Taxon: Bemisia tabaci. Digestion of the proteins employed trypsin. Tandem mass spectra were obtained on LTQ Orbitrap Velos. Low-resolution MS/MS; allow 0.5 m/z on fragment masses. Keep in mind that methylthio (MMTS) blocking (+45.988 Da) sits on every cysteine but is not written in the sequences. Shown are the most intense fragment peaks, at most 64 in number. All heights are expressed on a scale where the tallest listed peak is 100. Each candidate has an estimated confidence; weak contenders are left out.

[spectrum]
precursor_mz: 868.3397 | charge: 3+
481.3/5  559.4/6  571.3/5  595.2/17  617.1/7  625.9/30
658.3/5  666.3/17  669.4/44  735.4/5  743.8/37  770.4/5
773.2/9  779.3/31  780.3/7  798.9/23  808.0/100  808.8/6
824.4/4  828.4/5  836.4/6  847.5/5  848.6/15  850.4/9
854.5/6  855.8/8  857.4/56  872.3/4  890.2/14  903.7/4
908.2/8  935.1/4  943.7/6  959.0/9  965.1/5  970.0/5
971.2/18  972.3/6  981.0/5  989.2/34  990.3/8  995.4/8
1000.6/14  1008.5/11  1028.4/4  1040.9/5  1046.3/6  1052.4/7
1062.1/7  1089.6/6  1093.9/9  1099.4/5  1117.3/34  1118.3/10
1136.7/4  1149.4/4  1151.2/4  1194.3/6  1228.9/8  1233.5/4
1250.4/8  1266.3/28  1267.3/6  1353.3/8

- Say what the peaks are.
  y4 (481.3), y5 (595.2), y12++ (625.9), y6 (666.3), y13++ (669.4), y14++ (743.8), b6-H2O (773.2), y7 or y15++ (779.3), y16-H2O++ (798.9), y16++ (808.0), b16++ or y17-H2O++ (848.6), y17++ (857.4), b7-H2O (872.3), b7 (890.2), y8 (908.2), b8-H2O (971.2), b8-H2O M+1 (972.3), b8 (989.2), b8 M+1 (990.3), y9 (995.4), b9-H2O (1028.4), b9 (1046.3), y10 (1052.4), y21++ (1089.6), b10-H2O (1099.4), b10 (1117.3), b10 M+1 (1118.3), y12 (1250.4), b11 (1266.3), b11 M+1 (1267.3), b12 (1353.3)

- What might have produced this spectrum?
  1. EFCYSDVVGACSPTGSELANCNAK (99%)

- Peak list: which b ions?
  b7, b8, b9, b10, b11 and b12.

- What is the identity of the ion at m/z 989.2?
  That peak, m/z 989.2, is b8: the first 8 residues (EFCYSDVV), charge 1+.

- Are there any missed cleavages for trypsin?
  No, none.